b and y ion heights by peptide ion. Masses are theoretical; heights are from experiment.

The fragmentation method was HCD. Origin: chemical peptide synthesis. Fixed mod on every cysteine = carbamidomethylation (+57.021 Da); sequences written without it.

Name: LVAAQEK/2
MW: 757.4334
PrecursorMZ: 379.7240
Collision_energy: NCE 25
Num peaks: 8
147.113 13 y1+
213.160 205 b2+
276.155 35 y2+
323.182 14 y6++
404.214 49 y3+
475.251 70 y4+
546.288 999 y5+
645.357 190 y6+

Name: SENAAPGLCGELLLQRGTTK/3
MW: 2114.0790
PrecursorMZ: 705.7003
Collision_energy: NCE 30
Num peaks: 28
147.113 10 y1+
217.082 121 b2+
248.160 12 y2+
331.125 111 b3+
349.208 3 y3+
402.162 119 b4+
406.230 11 y4+
473.199 61 b5+
515.324 4 y9++
562.331 15 y5+
570.252 2 b6+
608.356 4 y11++
688.372 32 y12++
690.389 26 y6+
744.914 21 y13++
773.424 39 y14++
803.473 34 y7+
821.951 999 y15++
857.469 193 y16++
892.988 45 y17++
916.557 25 y8+
950.009 59 y18++
1029.641 17 y9+
1158.684 5 y10+
1215.706 21 y11+
1375.736 18 y12+
1545.842 6 y14+
1642.895 10 y15+

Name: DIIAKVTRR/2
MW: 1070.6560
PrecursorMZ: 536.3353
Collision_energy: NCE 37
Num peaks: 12
175.119 999 y1+
229.118 251 b2+
330.219 43 y5++
342.202 98 b3+
365.738 122 y6++
422.280 196 y7++
432.268 33 y3+
478.822 260 y8++
531.336 41 y4+
730.468 152 y6+
843.552 48 y7+
897.552 50 b8+

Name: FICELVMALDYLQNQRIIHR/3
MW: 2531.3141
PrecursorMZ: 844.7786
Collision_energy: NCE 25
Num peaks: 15
261.160 196 b2+
421.190 156 b3+
550.233 113 b4+
663.317 125 b5+
728.394 110 y11++
762.385 146 b6+
784.936 244 y12++
820.455 372 y13++
885.975 999 y14++
935.509 945 y15++
964.463 170 b8+
992.051 487 y16++
1056.573 503 y17++
1136.588 795 y18++
1192.574 129 b10+

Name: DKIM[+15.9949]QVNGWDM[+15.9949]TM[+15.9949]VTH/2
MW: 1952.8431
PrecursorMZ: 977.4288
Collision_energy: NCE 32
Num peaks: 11
156.077 999 y1+
244.129 340 b2+
257.124 671 y2+
356.193 170 y3+
357.213 321 b3+
504.249 138 b4+
632.307 97 b5+
731.376 178 b6+
845.419 125 b7+
1109.439 141 y9+
1223.482 124 y10+

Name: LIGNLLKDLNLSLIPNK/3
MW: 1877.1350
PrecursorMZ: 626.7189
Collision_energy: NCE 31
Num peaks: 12
147.113 165 y1+
227.175 286 b2+
261.156 170 y2+
358.208 999 y3+
398.240 79 b4+
471.293 173 y4+
584.377 91 y5+
671.409 372 y6+
684.417 132 y12++
784.493 110 y7+
826.491 729 y15++
883.033 105 y16++

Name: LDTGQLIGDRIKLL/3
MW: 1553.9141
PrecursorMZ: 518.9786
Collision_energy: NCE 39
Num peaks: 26
132.102 57 y1+
229.118 387 b2+
245.186 141 y2+
321.737 8 y5++
330.166 33 b3+
373.281 76 y3+
387.187 10 b4+
407.761 40 y7++
464.303 61 y8++
515.246 103 b5+
520.845 51 y9++
584.874 12 y10++
613.385 22 y11++
628.330 16 b6+
642.466 174 y5+
655.875 46 b12++
663.909 19 y12++
712.417 14 b13++
721.422 9 y13++
757.493 69 y6+
814.515 999 y7+
927.599 761 y8+
1040.683 400 y9+
1069.564 17 b10+
1168.741 26 y10+
1225.763 48 y11+

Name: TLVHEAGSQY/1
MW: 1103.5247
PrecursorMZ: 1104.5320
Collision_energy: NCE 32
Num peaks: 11
215.139 163 b2+
451.266 679 b4+
525.230 84 y5+
580.309 999 b5+
651.346 557 b6+
654.273 46 y6+
708.367 313 b7+
791.332 724 y7+
795.400 204 b8+
890.400 90 y8+
923.458 172 b9+

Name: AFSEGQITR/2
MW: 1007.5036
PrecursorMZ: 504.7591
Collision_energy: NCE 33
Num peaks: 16
175.119 74 y1+
219.113 218 b2+
276.167 82 y2+
287.669 4 y5++
306.145 52 b3+
352.190 5 y6++
389.251 85 y3+
395.706 15 y7++
435.187 6 b4+
469.241 17 y8++
492.209 4 b5+
517.309 77 y4+
574.331 457 y5+
703.373 214 y6+
790.405 999 y7+
937.474 17 y8+